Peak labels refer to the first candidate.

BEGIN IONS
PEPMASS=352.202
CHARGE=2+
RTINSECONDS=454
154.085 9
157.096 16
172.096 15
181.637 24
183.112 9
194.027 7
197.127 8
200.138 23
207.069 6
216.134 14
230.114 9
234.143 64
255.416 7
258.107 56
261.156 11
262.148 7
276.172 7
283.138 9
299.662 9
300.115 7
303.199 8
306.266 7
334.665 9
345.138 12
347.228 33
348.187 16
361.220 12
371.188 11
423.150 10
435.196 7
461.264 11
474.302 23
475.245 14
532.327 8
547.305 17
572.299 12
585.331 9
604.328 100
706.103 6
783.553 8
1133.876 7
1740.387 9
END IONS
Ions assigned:
  234.143 y2
  347.228 y3
  547.305 y5
  604.328 y6
  157.096 b2
  216.134 y2-H2O
  200.138 a3
  258.107 internal GAE
  371.188 internal GAEI
Peptide: VGAEISK
Match confidence: 85%
Molecular formula: C30H54N8O11
Share of listed intensity explained: 50%
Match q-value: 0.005
Organism: Saccharomyces cerevisiae
Precursor neutral mass: 702.389 Da

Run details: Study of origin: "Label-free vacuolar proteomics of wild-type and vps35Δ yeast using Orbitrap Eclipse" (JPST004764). In terms of species, the sample is from Saccharomyces cerevisiae. The sample: strain: BY4741; material: isolated vacuoles; genotype: wild type; time: stationary phase. Protease for the digest: trypsin. Instrument used: Orbitrap Eclipse. Fragmentation used: HCD.